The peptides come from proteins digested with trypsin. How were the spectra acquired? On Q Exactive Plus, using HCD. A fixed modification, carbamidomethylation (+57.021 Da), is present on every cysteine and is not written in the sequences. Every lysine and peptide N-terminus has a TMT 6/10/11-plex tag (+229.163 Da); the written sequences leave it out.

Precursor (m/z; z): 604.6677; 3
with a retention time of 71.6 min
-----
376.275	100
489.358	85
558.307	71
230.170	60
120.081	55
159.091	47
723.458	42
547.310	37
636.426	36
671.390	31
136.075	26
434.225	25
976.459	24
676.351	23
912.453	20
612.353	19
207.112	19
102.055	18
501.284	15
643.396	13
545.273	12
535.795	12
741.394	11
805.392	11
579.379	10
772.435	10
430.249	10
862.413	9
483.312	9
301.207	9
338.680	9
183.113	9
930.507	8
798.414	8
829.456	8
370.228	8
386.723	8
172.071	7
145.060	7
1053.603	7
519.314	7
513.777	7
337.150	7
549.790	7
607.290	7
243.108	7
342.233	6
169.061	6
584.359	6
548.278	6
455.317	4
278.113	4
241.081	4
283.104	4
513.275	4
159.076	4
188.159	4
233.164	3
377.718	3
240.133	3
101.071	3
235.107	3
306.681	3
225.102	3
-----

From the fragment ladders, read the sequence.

Precursor: m/z 604.6677; charge: 3+; neutral mass: 1810.981 Da.

Stepping through the y ions from the C-terminus, beginning from water plus a proton (19.018):
y1 376.275: +357.257 = K(+229.16)
y2 489.358: +113.083 = L/I
y3 636.426: +147.068 = F
y4 723.458: +87.032 = S
Remaining mass between the last y ion and MH+: 1088.53 = a gap, not read here

Start at 1.007 (a proton) and follow the b series from the N-terminus:
b2 434.225: +433.218 = a gap (could be G + M(+15.99), after taking off the terminal +229.16, in either order)
b3 547.310: +113.085 = L/I
b4 676.351: +129.041 = E
b5 805.392: +129.041 = E
b6 862.413: +57.021 = G
b7 976.459: +114.046 = N

b 976.459 plus y 723.458 differs from the neutral mass plus two protons by 113.08 = L/I

Combined: {433.218}LEEGNLSFLK. These steps give only the mass of each gap. Mass does not tell L from I, so L stands for either.

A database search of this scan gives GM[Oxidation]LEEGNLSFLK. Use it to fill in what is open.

The gap of 433.218 is [TMT6plex]-GM[Oxidation], calculated 433.220.
Total: 1810.990 Da calculated, 1810.981 Da from the precursor.

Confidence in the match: confident, 99%
Annotated peaks: y1+ +K (376.275), y2+ +L (489.358), y3+ +F (636.426), y4+ +S (723.458), b2+ +GM[Oxidation] (434.225), b3+ +L (547.310), b4+ +E (676.351), b5+ +E (805.392), b6+ +G (862.413), b7+ +N (976.459), b2-CH4SO+ (370.228), b3-CH4SO+ (483.312), b4-CH4SO+ (612.353), b5-CH4SO+ (741.394), b6-CH4SO+ (798.414), b7-CH4SO+ (912.453), a3+ (519.314), int. GN (172.071), int. SF-CO (207.112), int. SF (235.107), imm. E (102.055), imm. F (120.081), intact tag (230.170)